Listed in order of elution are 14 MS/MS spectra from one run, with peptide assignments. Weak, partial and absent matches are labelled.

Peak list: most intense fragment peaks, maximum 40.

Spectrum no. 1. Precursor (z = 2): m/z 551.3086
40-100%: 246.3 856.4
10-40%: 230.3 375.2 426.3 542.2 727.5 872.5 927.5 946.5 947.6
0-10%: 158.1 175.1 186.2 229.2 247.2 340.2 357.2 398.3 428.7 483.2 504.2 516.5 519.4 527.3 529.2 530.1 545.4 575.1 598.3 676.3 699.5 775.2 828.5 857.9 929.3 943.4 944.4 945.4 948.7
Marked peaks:
- 175.1: y1
- 246.3: y2
- 375.2: y3
- 575.1: y5
- 676.3: y6
- 775.2: y7
- 426.3: b2
- 527.3: b3
- 598.3: b4
- 727.5: b5
- 856.4: b6
- 927.5: b7
- 229.2: y2-NH3
- 398.3: a2
- 699.5: a5
- 828.5: a6
- 542.2: parent-H2O²⁺
Best match: [TMT6plex]-PVTAEEAR 0.99
Elemental formula: C44[13C]4H81N12[15N]O16 | Precursor mass error: -0.2 ppm | Neutral mass: 1100.603 Da

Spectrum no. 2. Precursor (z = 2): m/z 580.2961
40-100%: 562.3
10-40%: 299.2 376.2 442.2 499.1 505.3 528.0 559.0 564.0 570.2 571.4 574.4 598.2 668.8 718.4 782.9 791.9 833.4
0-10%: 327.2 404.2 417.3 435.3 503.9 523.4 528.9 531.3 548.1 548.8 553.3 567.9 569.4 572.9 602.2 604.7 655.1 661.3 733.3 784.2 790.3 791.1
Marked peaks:
- 376.2: y1
- 505.3: y2
- 562.3: y3
- 661.3: y4
- 718.4: y5
- 833.4: y6
- 417.3: y6²⁺
- 327.2: b2
- 442.2: b3
- 499.1: b4
- 598.2: b5
- 655.1: b6
- 784.2: b7
- 299.2: a2
- 570.2: a5
- 571.4: parent-H2O²⁺
Best match: YYDGVGEK[TMT6plex] 0.99
Elemental formula: C50[13C]4H79N10[15N]O17 | Precursor mass error: +1.4 ppm | Neutral mass: 1158.578 Da

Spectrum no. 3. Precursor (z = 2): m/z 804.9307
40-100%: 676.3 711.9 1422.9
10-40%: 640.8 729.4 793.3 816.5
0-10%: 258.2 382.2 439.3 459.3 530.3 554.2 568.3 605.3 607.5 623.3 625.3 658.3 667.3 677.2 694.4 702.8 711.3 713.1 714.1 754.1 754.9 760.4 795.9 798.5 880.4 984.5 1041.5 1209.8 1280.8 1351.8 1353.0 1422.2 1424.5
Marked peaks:
- 258.2: y3
- 568.3: y7
- 625.3: y8
- 793.3: y10
- 880.4: y11
- 459.3: b3
- 530.3: b4
- 658.3: b5
- 729.4: b6
- 816.5: b7
- 984.5: b9
- 1041.5: b10
- 1280.8: b13
- 1351.8: b14
- 1422.9: b15
- 711.3: b6-H2O
Best match: [TMT6plex]-SAAAQASPAGPAAAAPA 0.99
Elemental formula: C66[13C]4H114N19[15N]O23 | Precursor mass error: -0.1 ppm | Neutral mass: 1607.847 Da

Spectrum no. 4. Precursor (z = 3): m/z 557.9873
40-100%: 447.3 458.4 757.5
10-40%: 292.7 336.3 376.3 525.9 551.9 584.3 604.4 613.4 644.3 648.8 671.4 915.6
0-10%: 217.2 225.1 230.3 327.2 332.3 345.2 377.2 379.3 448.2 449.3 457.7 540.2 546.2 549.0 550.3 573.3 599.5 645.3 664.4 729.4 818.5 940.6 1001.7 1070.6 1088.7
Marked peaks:
- 376.3: y1
- 447.3: y2
- 584.3: y3
- 292.7: y3²⁺
- 671.4: y4
- 336.3: y4²⁺
- 818.5: y5
- 915.6: y6
- 458.4: y6²⁺
- 550.3: y8²⁺
- 664.4: y10²⁺
- 345.2: b1
- 573.3: b3
- 644.3: b4
- 757.5: b5
- 379.3: b5²⁺
- 1001.7: b7
- 1088.7: b8
- 613.4: b9²⁺
- 648.8: b10²⁺
- 449.3: y6-H2O²⁺
- 1070.6: b8-H2O
- 604.4: b9-H2O²⁺
- 551.9: parent-H2O³⁺
- 377.2: y1 iso1
- 448.2: y2 iso1
- 645.3: b4 iso1
Best match: [TMT6plex]-DVEAIPFSHAK[TMT6plex] 0.99
Elemental formula: C71[13C]8H124N16[15N]2O21 | Precursor mass error: +0.2 ppm | Neutral mass: 1670.940 Da

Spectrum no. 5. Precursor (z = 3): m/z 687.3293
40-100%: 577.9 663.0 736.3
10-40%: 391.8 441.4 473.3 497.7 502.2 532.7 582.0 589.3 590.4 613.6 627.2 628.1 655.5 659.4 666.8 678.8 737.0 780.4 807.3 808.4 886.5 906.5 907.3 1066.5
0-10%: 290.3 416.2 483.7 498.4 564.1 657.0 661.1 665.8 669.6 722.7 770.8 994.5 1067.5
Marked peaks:
- 290.3: y2
- 502.2: y4
- 589.3: y5
- 736.3: y6
- 807.3: y7
- 906.5: y8
- 1066.5: y9
- 391.8: b5²⁺
- 441.4: b6²⁺
- 994.5: b7
- 497.7: b7²⁺
- 577.9: b8²⁺
- 627.2: b9²⁺
- 663.0: b10²⁺
- 780.4: b12²⁺
- 808.4: y7 iso1
Best match: [TMT6plex]-DHQGDVLC[Carbamidomethyl]VAFSPDN[Deamidated]R 0.95
Elemental formula: C84[13C]4H135N24[15N]O30S | Precursor mass error: +1.4 ppm | Neutral mass: 2058.966 Da

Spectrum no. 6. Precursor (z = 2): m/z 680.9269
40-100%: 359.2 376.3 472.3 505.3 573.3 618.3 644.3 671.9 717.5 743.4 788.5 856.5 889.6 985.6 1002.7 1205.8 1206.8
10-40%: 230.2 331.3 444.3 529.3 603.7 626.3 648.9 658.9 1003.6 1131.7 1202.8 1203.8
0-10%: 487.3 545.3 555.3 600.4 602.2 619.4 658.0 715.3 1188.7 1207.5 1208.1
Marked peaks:
- 376.3: y1
- 505.3: y2
- 618.3: y3
- 717.5: y4
- 788.5: y5
- 889.6: y6
- 1002.7: y7
- 359.2: b1
- 472.3: b2
- 573.3: b3
- 644.3: b4
- 743.4: b5
- 856.5: b6
- 985.6: b7
- 487.3: y2-H2O
- 600.4: y3-H2O
- 555.3: b3-H2O
- 626.3: b4-H2O
- 331.3: a1
- 444.3: a2
- 545.3: a3
- 671.9: parent-H2O²⁺
- 619.4: y3 iso1
- 1003.6: y7 iso1
Best match: [TMT6plex]-ELTAVIQ[Deamidated]K[TMT6plex] 0.99
Elemental formula: C56[13C]8H111N11[15N]2O18 | Precursor mass error: +1.0 ppm | Neutral mass: 1359.839 Da

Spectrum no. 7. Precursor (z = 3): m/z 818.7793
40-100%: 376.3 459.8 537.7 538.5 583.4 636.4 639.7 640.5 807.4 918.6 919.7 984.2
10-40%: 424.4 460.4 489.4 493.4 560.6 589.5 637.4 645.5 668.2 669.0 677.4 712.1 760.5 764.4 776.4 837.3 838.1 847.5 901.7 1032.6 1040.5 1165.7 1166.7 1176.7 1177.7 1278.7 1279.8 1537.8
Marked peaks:
- 376.3: y1
- 489.4: y2
- 636.4: y3
- 764.4: y4
- 918.6: y6
- 459.8: y6²⁺
- 1032.6: y7
- 560.6: y8²⁺
- 1176.7: y9
- 645.5: y10²⁺
- 677.4: b4
- 776.4: b5
- 847.5: b6
- 424.4: b6²⁺
- 1165.7: b9
- 583.4: b9²⁺
- 1278.7: b10
- 639.7: b10²⁺
- 668.2: b11²⁺
- 712.1: b12²⁺
- 637.4: y3 iso1
- 1166.7: b9 iso1
- 1177.7: y9 iso1
- 1279.8: b10 iso1
Best match: [TMT6plex]-GNIYVASC[Carbamidomethyl]AIGSNPGQFLK[TMT6plex] 0.99
Elemental formula: C104[13C]8H178N26[15N]2O31S | Precursor mass error: +0.7 ppm | Neutral mass: 2453.316 Da

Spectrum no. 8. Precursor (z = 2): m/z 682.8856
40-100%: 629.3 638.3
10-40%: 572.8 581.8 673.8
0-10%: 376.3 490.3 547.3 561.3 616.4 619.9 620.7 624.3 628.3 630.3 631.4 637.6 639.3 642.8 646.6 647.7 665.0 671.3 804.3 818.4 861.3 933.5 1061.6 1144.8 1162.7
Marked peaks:
- 804.3: y8
- 561.3: b3
- 818.4: b6
- 933.5: b7
- 1061.6: b8
- 1162.7: b9
- 1144.8: b9-H2O
- 673.8: parent-H2O²⁺
Best match: [TMT6plex]-FLASGLDQTLA 0.90
Elemental formula: C59[13C]4H102N13[15N]O19 | Precursor mass error: +1.2 ppm | Neutral mass: 1363.757 Da

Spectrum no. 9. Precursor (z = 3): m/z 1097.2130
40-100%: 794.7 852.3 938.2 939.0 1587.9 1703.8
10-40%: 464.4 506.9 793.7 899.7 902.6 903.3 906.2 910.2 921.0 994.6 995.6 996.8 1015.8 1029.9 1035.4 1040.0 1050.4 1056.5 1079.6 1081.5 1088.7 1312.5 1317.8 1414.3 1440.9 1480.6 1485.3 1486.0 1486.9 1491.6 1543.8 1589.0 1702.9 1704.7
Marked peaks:
- 464.4: y4
- 1491.6: y14
- 1703.8: y16
- 852.3: y16²⁺
- 903.3: y17²⁺
- 938.2: y18²⁺
- 994.6: b6
- 1486.0: b11
- 1056.5: b17²⁺
- 1486.9: b11 iso1
- 1704.7: y16 iso1
Best match: [TMT6plex]-YNIQFVLYSGATPN[Deamidated]PTDTEADQAVAAFR 0.40; alternatively [TMT6plex]-YN[Deamidated]IQFVLYSGATPNPTDTEADQAVAAFR 0.15; alternatively [TMT6plex]-YNIQ[Deamidated]FVLYSGATPNPTDTEADQAVAAFR 0.15
These differ only in where the modification sits.
Neutral mass: 3288.617 Da

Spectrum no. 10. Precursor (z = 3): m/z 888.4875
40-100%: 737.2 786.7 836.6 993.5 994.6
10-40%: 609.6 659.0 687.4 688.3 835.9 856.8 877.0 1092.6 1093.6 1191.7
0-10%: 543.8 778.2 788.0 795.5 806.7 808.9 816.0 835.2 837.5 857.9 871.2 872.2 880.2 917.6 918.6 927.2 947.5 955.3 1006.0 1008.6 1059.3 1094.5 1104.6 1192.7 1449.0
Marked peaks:
- 993.5: y8
- 1092.6: y9
- 1191.7: y10
- 816.0: y15²⁺
- 1104.6: b9
- 609.6: b10²⁺
- 659.0: b11²⁺
- 687.4: b12²⁺
- 737.2: b13²⁺
- 786.7: b14²⁺
- 835.9: b15²⁺
- 1093.6: y9 iso1
- 1192.7: y10 iso1
Best match: [TMT6plex]-VYGQPTASALVGVVVPDYC[Carbamidomethyl]GLLR 0.60
Neutral mass: 2662.441 Da

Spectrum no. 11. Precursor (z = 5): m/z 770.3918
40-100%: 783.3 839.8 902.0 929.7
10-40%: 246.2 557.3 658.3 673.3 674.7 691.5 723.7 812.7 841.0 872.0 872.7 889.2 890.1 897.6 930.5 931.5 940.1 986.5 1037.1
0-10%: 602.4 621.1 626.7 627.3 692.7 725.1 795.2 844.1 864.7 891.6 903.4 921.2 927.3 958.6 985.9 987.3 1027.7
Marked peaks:
- 246.2: y2
- 602.4: y5
- 673.3: y6
- 958.6: y9
- 872.0: y17²⁺
- 929.7: y18²⁺
- 985.9: y19²⁺
- 557.3: b3
- 927.3: b7
- 674.7: b11²⁺
- 783.3: b13²⁺
- 839.8: b14²⁺
- 889.2: b15²⁺
Best match: [TMT6plex]-ITLPDGTHLGNTDIVTLDGGSGEVFLGEVAIQDAR, carrying a calcium ion in place of two protons (+37.947 Da) at an undetermined site 0.40
Neutral mass: 3846.923 Da

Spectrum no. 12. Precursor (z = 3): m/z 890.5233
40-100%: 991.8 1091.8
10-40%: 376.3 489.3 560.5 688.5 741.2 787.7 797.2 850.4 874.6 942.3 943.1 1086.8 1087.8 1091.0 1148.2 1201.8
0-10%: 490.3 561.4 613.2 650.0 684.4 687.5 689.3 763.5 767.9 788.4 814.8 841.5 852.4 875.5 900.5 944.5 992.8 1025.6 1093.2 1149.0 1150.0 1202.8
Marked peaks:
- 376.3: y1
- 489.3: y2
- 560.5: y3
- 688.5: y4
- 787.7: y5
- 900.5: y6
- 874.6: b6
- 1086.8: b8
- 1201.8: b9
- 650.0: b10²⁺
- 814.8: b13²⁺
- 850.4: b14²⁺
- 942.3: b16²⁺
- 991.8: b17²⁺
- 1091.0: b19²⁺
- 684.4: b11-H2O²⁺
- 741.2: b12-H2O²⁺
- 490.3: y2 iso1
- 561.4: y3 iso1
- 689.3: y4 iso1
- 875.5: b6 iso1
- 1202.8: b9 iso1
Best match: [TMT6plex]-VAPDYVLVDPSIEAALVQALK[TMT6plex] 0.90
Elemental formula: C118[13C]8H207N25[15N]2O35 | Precursor mass error: +0.9 ppm | Neutral mass: 2668.548 Da

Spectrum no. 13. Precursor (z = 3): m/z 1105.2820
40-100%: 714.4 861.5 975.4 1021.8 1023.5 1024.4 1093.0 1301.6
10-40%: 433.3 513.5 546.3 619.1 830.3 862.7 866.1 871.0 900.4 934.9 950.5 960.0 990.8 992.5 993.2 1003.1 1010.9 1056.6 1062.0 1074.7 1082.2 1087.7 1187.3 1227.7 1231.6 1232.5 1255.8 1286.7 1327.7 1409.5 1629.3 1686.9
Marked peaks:
- 433.3: y2
- 546.3: y3
- 714.4: y5
- 861.5: y6
- 975.4: y7
- 871.0: y14²⁺
- 934.9: y15²⁺
- 1227.7: y20²⁺
- 1023.5: b8
- 1686.9: b14
- 1327.7: y22-H2O²⁺
- 862.7: y6 iso1
- 1024.4: b8 iso1
Best match: [TMT6plex]-ALGGNSMYPPVEQIPTIVLENFPALGK[TMT6plex] 0.90
Elemental formula: C147[13C]8H247N33[15N]2O42S | Precursor mass error: +1.3 ppm | Neutral mass: 3312.824 Da

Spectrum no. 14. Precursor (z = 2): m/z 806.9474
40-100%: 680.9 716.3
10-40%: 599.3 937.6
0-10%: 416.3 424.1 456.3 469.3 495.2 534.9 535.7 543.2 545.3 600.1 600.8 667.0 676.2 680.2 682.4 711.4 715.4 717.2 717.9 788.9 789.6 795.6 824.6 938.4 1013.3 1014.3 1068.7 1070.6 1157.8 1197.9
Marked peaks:
- 416.3: y3
- 545.3: y4
- 676.2: y5
- 789.6: y6
- 456.3: b2
- 543.2: b3
- 711.4: b5
- 824.6: b6
- 937.6: b7
- 1068.7: b8
- 1197.9: b9
- 938.4: b7 iso1
Best match: [TMT6plex]-IISPALLMEYAY 0.90
Elemental formula: C74[13C]4H122N13[15N]O20S | Precursor mass error: +1.1 ppm | Neutral mass: 1611.880 Da

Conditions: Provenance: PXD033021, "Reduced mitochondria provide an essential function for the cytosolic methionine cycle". Taxon: Paratrimastix pyriformis. Differential centrifugation fractions (9 pellets plus cytosol); SP3 trypsin digestion; TMT10plex labelling; pooled and high-pH reversed-phase fractionated into 8 fractions; nanoLC on 50 cm EASY-Spray column, Orbitrap Fusion SPS-MS3. enzyme=trypsin. How were the spectra acquired? On Orbitrap Fusion, using CID. MS2 resolution: low (0.5 m/z tolerance).